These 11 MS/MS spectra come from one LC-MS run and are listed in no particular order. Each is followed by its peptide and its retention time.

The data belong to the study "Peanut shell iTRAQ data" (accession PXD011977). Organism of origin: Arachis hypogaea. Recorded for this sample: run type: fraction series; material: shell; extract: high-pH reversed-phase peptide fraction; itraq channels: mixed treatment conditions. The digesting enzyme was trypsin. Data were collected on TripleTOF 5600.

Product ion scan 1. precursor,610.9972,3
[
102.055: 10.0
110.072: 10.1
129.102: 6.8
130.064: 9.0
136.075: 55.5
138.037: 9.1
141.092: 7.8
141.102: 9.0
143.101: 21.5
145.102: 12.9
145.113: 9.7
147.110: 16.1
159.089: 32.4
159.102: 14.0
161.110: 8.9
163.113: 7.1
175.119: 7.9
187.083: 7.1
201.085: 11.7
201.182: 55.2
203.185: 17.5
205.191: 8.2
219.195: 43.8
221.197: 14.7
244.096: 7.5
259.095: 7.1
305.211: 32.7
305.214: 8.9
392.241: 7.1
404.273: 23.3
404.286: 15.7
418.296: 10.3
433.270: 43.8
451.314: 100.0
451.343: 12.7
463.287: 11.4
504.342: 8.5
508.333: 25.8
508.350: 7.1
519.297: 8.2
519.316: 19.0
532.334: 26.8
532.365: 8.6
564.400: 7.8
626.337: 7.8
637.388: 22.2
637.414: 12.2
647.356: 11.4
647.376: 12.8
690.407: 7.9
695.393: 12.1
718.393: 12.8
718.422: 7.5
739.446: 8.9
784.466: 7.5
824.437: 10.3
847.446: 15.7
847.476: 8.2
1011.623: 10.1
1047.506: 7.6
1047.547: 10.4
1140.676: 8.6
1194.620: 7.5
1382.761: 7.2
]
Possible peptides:
1. [iTRAQ8plex]-VN[Deamidated]QAEAEFWK[iTRAQ8plex] | 0.98
Peaks accounted for: 451.314 -> y1, 637.388 -> y2, 784.466 -> y3, 404.286 -> b1, 519.316 -> b2, 647.376 -> b3, 718.393 -> b4, 847.446 -> b5, 1047.506 -> b7, 690.407 -> a4, 102.055 -> immonium E, 305.211 -> cleaved tag
Retention time: 24.2 min

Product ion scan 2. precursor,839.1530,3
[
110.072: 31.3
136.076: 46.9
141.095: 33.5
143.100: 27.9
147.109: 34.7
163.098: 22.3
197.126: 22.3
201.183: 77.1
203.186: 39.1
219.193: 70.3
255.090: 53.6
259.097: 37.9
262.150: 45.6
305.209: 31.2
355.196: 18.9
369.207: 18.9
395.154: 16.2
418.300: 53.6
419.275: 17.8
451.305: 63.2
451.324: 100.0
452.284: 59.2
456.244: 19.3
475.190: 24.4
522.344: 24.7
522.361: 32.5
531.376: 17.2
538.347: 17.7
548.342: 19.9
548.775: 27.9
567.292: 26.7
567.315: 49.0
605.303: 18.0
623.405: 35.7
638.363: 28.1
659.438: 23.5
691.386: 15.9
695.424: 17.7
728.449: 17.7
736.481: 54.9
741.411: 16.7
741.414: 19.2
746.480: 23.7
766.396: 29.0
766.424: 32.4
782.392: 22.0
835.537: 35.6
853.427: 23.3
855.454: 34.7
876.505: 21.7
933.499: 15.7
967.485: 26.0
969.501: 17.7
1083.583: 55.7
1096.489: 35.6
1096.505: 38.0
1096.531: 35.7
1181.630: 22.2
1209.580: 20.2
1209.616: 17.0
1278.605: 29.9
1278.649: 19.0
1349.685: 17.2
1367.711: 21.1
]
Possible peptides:
1. [iTRAQ8plex]-FN[Deamidated]AQSNELSAITVVLTAK[iTRAQ8plex] | 0.98
Peaks accounted for: 451.324 -> y1, 522.361 -> y2, 623.405 -> y3, 736.481 -> y4, 452.284 -> b1, 567.315 -> b2, 638.363 -> b3, 766.396 -> b4, 853.427 -> b5, 967.485 -> b6, 1096.531 -> b7, 1209.616 -> b8, 1367.711 -> b10, 1278.605 -> b9-H2O, 1349.685 -> b10-H2O
Retention time: 52.3 min

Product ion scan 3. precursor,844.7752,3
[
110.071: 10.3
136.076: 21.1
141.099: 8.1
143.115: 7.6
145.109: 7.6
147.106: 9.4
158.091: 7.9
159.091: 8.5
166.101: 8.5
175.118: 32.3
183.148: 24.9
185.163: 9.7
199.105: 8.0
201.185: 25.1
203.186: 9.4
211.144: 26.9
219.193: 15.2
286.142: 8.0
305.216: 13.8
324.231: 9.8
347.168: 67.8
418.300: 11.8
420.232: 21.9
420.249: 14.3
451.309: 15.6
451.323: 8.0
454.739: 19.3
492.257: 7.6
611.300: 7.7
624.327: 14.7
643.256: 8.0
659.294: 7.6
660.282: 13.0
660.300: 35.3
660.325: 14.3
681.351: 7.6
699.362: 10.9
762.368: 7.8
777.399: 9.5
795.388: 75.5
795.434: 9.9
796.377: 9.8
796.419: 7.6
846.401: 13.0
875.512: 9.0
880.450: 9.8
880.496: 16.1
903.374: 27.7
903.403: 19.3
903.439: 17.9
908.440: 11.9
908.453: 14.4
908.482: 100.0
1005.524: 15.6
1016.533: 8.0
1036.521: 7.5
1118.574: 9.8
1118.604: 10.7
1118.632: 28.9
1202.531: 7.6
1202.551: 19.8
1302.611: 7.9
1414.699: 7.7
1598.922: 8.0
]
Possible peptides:
1. [iTRAQ8plex]-N[Deamidated]GFGNLPIIVGEIGWPTDGDR | 0.99
Peaks accounted for: 175.118 -> y1, 347.168 -> y3, 660.300 -> y6, 903.403 -> y8, 1202.551 -> y11, 1414.699 -> y13, 420.232 -> b1, 624.327 -> b3, 681.351 -> b4, 795.388 -> b5, 908.482 -> b6, 1005.524 -> b7, 1118.604 -> b8, 158.091 -> y1-NH3, 643.256 -> y6-NH3, 183.148 -> LP-CO internal, 211.144 -> LP internal, 159.091 -> immonium W
Retention time: 55.6 min

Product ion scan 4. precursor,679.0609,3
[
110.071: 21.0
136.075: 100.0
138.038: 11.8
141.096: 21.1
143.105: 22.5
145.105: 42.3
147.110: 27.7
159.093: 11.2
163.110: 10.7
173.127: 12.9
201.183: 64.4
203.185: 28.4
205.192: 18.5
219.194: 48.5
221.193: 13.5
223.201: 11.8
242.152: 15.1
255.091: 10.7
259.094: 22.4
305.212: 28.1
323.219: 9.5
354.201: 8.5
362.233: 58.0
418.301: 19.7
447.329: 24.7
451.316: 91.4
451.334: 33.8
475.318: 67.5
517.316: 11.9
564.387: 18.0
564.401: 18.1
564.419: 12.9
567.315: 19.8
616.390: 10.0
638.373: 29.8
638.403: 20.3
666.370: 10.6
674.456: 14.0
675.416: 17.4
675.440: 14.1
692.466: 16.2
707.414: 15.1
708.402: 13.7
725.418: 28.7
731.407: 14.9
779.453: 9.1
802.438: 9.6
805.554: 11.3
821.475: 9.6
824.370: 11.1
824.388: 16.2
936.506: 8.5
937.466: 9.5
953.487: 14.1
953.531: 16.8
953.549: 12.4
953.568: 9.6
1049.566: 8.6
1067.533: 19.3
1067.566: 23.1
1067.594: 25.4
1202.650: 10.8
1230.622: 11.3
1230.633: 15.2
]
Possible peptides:
1. [iTRAQ8plex]-GIYSLN[Deamidated]NYLQIK[iTRAQ8plex] | 0.90
Peaks accounted for: 451.316 -> y1, 564.401 -> y2, 692.466 -> y3, 805.554 -> y4, 362.233 -> b1, 475.318 -> b2, 638.373 -> b3, 725.418 -> b4, 953.531 -> b6, 1067.566 -> b7, 1230.633 -> b8, 675.440 -> y3-NH3, 707.414 -> b4-H2O, 936.506 -> b6-NH3, 1049.566 -> b7-H2O, 447.329 -> a2, 136.075 -> immonium Y, 305.212 -> cleaved tag
Retention time: 41.4 min

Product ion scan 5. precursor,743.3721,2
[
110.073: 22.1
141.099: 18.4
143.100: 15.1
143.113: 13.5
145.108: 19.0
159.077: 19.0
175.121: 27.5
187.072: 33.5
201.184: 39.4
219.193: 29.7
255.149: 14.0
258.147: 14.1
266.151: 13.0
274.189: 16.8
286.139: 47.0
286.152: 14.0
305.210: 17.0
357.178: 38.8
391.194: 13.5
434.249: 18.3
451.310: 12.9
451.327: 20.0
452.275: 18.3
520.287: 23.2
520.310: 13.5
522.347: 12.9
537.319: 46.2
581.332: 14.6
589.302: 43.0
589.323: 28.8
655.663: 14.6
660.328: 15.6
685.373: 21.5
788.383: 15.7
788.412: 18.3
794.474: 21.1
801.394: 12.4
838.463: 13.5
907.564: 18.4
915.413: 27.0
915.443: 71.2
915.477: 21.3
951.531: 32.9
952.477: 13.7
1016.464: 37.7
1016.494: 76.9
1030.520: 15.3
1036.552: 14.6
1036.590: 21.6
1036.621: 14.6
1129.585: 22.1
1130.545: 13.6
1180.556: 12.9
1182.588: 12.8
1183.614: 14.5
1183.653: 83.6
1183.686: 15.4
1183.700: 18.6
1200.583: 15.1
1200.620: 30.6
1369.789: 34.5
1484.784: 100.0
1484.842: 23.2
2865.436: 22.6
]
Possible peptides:
1. DAVALTGGPDWEVR | 0.99
Peaks accounted for: 175.121 -> y1, 274.189 -> y2, 589.302 -> y4, 801.394 -> y6, 915.443 -> y8, 1016.494 -> y9, 1129.585 -> y10, 1200.583 -> y11, 187.072 -> b2, 286.139 -> b3, 357.178 -> b4, 1182.588 -> y11-H2O, 159.077 -> a2, 258.147 -> a3
Retention time: 25.6 min

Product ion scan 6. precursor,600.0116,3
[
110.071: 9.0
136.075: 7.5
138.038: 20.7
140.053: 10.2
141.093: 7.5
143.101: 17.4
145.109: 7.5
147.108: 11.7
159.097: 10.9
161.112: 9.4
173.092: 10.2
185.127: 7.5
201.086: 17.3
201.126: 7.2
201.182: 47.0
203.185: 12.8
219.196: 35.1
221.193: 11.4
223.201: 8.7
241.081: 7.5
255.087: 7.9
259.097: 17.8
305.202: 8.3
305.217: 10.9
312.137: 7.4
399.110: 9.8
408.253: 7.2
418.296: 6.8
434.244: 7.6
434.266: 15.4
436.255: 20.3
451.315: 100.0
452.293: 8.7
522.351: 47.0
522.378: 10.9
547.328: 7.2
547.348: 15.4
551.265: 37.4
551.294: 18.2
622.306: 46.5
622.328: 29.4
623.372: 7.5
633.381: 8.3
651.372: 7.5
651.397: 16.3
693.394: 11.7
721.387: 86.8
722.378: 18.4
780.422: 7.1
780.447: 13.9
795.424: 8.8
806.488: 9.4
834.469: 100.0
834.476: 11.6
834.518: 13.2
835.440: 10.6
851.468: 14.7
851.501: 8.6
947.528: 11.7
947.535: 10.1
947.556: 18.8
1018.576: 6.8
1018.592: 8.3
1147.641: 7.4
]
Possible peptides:
1. [iTRAQ8plex]-MN[Deamidated]AVLLAEEAK[iTRAQ8plex] | 0.98
Peaks accounted for: 451.315 -> y1, 522.351 -> y2, 651.397 -> y3, 780.447 -> y4, 851.468 -> y5, 436.255 -> b1, 622.306 -> b3, 721.387 -> b4, 834.469 -> b5, 947.556 -> b6, 1018.592 -> b7, 1147.641 -> b8, 633.381 -> y3-H2O, 947.535 -> y6-NH3, 408.253 -> a1, 693.394 -> a4, 173.092 -> AE-CO internal, 185.127 -> LA internal, 201.086 -> AE internal
Retention time: 28.0 min

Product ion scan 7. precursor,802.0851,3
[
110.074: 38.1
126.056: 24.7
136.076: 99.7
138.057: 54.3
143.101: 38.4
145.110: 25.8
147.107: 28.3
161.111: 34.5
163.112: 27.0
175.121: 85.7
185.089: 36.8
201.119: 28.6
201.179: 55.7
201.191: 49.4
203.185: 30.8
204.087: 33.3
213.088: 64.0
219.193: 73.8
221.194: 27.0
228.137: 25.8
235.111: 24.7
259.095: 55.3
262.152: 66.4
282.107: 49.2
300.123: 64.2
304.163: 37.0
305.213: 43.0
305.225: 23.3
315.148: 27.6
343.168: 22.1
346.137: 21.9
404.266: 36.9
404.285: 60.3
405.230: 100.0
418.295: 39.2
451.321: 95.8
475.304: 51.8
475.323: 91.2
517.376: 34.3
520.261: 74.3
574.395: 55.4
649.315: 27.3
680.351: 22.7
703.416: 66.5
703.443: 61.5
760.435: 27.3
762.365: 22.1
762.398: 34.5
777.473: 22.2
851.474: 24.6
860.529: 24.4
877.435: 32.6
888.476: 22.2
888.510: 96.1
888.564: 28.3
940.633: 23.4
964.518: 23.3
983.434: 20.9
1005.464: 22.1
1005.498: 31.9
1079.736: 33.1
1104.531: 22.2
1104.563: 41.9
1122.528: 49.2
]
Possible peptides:
1. [iTRAQ8plex]-VAVEGQPDSIVQDIEN[Deamidated]MVR | 0.99
Peaks accounted for: 175.121 -> y1, 405.230 -> y3, 520.261 -> y4, 649.315 -> y5, 762.398 -> y6, 1005.464 -> y8, 1104.531 -> y9, 404.285 -> b1, 475.323 -> b2, 574.395 -> b3, 703.416 -> b4, 888.510 -> b6, 300.123 -> PDS internal, 305.213 -> cleaved tag
Retention time: 40.5 min

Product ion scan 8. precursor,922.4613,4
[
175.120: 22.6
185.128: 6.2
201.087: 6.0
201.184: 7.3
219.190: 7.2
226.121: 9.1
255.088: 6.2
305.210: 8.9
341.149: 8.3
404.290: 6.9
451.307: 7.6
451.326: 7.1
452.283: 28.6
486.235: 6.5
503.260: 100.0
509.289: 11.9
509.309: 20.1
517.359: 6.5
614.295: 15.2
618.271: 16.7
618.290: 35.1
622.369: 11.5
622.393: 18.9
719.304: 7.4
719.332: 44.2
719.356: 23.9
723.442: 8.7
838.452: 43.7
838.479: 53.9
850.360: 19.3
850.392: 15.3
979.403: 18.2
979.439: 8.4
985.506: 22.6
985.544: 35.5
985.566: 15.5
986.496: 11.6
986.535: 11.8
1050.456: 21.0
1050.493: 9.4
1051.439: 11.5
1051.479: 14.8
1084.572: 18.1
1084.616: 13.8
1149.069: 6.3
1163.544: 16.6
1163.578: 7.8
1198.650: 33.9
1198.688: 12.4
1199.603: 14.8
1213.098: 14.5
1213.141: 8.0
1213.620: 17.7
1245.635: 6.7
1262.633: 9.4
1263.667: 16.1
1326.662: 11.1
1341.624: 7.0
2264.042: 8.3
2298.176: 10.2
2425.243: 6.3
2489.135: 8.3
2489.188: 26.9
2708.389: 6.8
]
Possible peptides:
1. [iTRAQ8plex]-FGITDFVNPQDYDRPVQQVIAEMTN[Deamidated]GGVDR | 0.99
Peaks accounted for: 175.120 -> y1, 503.260 -> y5, 618.290 -> y6, 719.332 -> y7, 850.360 -> y8, 979.403 -> y9, 1050.456 -> y10, 1163.544 -> y11, 2264.042 -> y20, 2489.188 -> y22, 452.283 -> b1, 509.309 -> b2, 622.393 -> b3, 723.442 -> b4, 838.452 -> b5, 985.544 -> b6, 1084.616 -> b7, 1198.650 -> b8, 1149.069 -> b17²⁺, 2425.243 -> b18, 1213.098 -> b18²⁺, 1262.633 -> b19²⁺, 2708.389 -> b21, 486.235 -> y5-NH3, 185.128 -> IA internal, 201.087 -> AE internal, 226.121 -> PQ internal, 341.149 -> PQD internal
Retention time: 57.0 min

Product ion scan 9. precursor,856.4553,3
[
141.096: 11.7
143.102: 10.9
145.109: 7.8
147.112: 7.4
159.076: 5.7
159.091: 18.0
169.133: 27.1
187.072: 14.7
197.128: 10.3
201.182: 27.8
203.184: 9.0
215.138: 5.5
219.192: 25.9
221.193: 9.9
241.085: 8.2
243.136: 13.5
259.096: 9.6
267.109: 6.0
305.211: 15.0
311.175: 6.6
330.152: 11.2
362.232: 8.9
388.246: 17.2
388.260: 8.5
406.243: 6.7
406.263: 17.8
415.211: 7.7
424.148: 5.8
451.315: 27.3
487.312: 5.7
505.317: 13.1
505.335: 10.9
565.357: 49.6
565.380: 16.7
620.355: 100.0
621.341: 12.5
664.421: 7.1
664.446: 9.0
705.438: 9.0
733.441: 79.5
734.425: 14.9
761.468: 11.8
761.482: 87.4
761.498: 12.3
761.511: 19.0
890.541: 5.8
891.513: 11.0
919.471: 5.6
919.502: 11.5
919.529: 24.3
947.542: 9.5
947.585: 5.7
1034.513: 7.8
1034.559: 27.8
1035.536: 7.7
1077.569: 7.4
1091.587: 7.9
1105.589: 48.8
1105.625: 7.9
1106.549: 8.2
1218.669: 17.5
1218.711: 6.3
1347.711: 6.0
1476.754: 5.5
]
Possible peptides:
1. [iTRAQ8plex]-TVDLWN[Deamidated]ALEEGSGEPVNK[iTRAQ8plex] | 0.99
Peaks accounted for: 451.315 -> y1, 565.357 -> y2, 664.421 -> y3, 761.482 -> y4, 890.541 -> y5, 947.542 -> y6, 1091.587 -> y8, 406.263 -> b1, 505.335 -> b2, 620.355 -> b3, 733.441 -> b4, 919.529 -> b5, 1034.559 -> b6, 1105.589 -> b7, 1218.669 -> b8, 1347.711 -> b9, 1476.754 -> b10, 487.312 -> b2-H2O, 159.076 -> N[Deamidated]A-CO internal, 169.133 -> PV-CO internal, 187.072 -> N[Deamidated]A internal, 197.128 -> PV internal, 215.138 -> LE-CO internal, 243.136 -> LE internal, 159.091 -> immonium W, 305.211 -> cleaved tag
Retention time: 30.8 min

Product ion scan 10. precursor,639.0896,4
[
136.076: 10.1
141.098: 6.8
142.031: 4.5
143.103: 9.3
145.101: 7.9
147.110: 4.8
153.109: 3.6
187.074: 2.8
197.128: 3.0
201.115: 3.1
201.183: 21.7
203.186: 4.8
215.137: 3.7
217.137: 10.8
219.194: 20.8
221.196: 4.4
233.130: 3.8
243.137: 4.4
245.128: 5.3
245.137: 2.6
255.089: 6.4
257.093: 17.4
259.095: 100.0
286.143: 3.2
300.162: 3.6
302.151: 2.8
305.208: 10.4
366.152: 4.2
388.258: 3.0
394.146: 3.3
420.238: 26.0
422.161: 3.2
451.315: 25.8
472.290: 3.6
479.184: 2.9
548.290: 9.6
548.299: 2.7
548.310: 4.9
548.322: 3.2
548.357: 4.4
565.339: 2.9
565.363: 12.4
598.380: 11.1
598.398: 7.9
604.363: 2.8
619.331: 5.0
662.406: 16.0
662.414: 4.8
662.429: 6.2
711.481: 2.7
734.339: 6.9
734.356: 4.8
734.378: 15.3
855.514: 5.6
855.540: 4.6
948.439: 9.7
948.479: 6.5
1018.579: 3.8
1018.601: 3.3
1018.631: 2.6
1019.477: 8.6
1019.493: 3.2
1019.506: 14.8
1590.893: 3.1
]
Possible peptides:
1. [iTRAQ8plex]-N[Deamidated]QADVDAIMLEIDGTPNK[iTRAQ8plex] | 0.98
Peaks accounted for: 451.315 -> y1, 565.363 -> y2, 662.414 -> y3, 420.238 -> b1, 548.299 -> b2, 619.331 -> b3, 734.356 -> b4, 948.439 -> b6, 1019.493 -> b7
Retention time: 41.7 min

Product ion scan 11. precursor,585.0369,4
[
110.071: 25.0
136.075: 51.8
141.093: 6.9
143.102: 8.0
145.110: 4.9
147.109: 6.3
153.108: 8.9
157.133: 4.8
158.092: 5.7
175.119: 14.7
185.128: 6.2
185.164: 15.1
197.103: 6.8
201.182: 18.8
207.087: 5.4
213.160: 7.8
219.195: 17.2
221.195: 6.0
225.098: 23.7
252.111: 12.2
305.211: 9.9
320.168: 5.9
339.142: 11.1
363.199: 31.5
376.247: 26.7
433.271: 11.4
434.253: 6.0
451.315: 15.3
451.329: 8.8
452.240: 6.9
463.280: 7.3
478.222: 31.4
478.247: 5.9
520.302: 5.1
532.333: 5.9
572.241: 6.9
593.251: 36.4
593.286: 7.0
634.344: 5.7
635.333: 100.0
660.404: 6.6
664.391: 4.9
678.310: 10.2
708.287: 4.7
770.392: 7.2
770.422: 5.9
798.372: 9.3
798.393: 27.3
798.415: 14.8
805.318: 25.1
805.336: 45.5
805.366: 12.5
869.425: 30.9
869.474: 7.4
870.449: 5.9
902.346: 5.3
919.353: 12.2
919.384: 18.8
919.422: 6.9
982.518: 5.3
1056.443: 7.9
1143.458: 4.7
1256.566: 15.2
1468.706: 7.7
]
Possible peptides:
1. [iTRAQ8plex]-ASGDYAIVISHNPDN[Deamidated]DTSR | 0.99
Peaks accounted for: 175.119 -> y1, 363.199 -> y3, 478.222 -> y4, 593.251 -> y5, 708.287 -> y6, 805.336 -> y7, 919.384 -> y8, 1056.443 -> y9, 1143.458 -> y10, 572.241 -> y10²⁺, 1256.566 -> y11, 678.310 -> y12²⁺, 1468.706 -> y13, 376.247 -> b1, 463.280 -> b2, 520.302 -> b3, 635.333 -> b4, 798.393 -> b5, 869.425 -> b6, 982.518 -> b7, 158.092 -> y1-NH3, 902.346 -> y8-NH3, 157.133 -> AI-CO internal, 185.128 -> AI internal, 185.164 -> IV-CO internal, 197.103 -> SH-CO internal, 207.087 -> SH-H2O internal, 213.160 -> IV internal, 225.098 -> SH internal, 252.111 -> HN internal, 339.142 -> SHN internal, 110.071 -> immonium H, 136.075 -> immonium Y, 305.211 -> cleaved tag
Retention time: 15.1 min